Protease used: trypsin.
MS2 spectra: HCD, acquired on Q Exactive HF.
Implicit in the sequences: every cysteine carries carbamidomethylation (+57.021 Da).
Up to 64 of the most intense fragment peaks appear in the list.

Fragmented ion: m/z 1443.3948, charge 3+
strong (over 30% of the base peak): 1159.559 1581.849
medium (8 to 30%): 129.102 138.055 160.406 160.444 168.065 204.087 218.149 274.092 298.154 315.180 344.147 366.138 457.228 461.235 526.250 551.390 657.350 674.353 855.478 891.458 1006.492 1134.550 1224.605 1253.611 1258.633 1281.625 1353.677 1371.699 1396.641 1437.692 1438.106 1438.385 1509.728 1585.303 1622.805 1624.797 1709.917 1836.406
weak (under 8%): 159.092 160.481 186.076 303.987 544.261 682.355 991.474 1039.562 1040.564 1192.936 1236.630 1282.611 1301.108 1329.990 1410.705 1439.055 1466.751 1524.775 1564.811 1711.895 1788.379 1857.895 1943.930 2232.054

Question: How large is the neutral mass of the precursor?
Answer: 4327.163 Da, obtained as 3 × (m/z − 1.00728).

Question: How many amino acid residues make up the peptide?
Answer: 39 amino acid residues.

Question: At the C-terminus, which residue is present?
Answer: Residue: lysine (K).

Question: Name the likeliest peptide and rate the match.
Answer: ILDDLSPHDQFDLISFSSEATTWKPLLVPASTENVNEAK
Confidence: very likely, 90%
Competing matches: ILDDSLPHDQFDLISFSSEATTWKPLLVPASTENVNEAK - long shot, 5%
These differ by one swap of neighbours.

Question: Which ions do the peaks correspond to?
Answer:
* 129.102 = y1-H2O
* 159.092 = W immonium
* 218.149 = y2
* 315.180 = internal WK
* 344.147 = internal LDD
* 457.228 = b4
* 461.235 = y4
* 657.350 = b6
* 674.353 = y6
* 855.478 = y16(2+)
* 891.458 = b8
* 991.474 = y9
* 1006.492 = b9
* 1040.564 = y19-H2O(2+)
* 1134.550 = b10
* 1159.559 = y11
* 1236.630 = y23(2+)
* 1253.611 = a11
* 1258.633 = y12
* 1281.625 = b11
* 1301.108 = b23-H2O(2+)
* 1353.677 = y25(2+)
* 1371.699 = y13
* 1396.641 = b12
* 1437.692 = p-NH3(3+)
* 1466.751 = y27(2+)
* 1509.728 = b13
* 1564.811 = y15-NH3
* 1581.849 = y15
* 1585.303 = b28(2+)
* 1622.805 = b14
* 1624.797 = b29-H2O(2+)
* 1709.917 = y16
* 1836.406 = y33(2+)
* 1943.930 = b17